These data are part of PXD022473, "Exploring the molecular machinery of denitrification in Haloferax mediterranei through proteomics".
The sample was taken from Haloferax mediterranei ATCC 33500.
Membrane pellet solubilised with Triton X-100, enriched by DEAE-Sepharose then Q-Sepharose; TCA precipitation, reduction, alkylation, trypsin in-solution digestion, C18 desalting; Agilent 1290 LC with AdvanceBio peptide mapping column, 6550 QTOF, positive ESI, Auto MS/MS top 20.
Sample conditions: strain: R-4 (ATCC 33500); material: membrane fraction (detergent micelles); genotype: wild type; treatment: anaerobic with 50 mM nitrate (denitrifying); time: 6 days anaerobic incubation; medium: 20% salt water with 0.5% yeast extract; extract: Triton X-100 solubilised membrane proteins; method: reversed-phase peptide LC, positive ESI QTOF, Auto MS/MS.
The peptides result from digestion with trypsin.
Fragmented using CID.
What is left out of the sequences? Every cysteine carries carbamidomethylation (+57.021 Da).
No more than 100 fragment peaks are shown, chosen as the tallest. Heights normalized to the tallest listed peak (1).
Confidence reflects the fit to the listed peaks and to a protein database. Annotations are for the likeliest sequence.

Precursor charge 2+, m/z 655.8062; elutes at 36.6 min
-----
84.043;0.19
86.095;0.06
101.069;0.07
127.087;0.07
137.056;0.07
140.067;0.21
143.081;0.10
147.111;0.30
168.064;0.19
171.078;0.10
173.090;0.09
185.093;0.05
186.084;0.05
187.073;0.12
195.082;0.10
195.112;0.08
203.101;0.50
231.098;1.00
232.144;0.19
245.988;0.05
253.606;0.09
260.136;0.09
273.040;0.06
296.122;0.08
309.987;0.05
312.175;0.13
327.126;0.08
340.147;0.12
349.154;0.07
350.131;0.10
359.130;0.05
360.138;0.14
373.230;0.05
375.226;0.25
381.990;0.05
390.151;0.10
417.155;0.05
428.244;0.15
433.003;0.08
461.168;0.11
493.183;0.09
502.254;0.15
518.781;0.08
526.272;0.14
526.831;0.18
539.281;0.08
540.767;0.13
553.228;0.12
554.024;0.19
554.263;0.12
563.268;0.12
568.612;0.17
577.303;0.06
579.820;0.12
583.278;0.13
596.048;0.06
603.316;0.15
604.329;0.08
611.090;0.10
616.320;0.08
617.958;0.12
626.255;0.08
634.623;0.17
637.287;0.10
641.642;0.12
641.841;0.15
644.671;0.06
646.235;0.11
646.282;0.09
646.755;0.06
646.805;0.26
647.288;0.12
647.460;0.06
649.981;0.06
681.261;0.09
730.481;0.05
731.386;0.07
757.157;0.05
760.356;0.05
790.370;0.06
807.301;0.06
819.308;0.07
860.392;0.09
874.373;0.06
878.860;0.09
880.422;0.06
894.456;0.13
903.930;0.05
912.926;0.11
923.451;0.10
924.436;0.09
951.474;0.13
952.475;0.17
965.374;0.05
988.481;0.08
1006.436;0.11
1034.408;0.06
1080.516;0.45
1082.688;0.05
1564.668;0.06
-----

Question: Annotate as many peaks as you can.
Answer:
* 147.111 = y1
* 375.226 = y3
* 731.386 = y6
* 894.456 = y7
* 951.474 = y8
* 1080.516 = y9
* 540.767 = y9(2+)
* 231.098 = b2
* 360.138 = b3
* 417.155 = b4
* 819.308 = b7-H2O
* 1034.408 = b9-NH3
* 203.101 = a2
* 646.805 = p-H2O(2+)
* 647.288 = p-NH3(2+)
* 350.131 = int. EGY
* 84.043 = immonium E-H2O
* 86.095 = immonium L/I
* 101.069 = immonium Q

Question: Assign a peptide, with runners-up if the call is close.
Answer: TEEGYQEVDIK - 99%

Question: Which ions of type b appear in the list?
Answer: b2, b3 and b4.

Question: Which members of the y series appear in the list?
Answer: y1, y3, y6, y7, y8 and y9.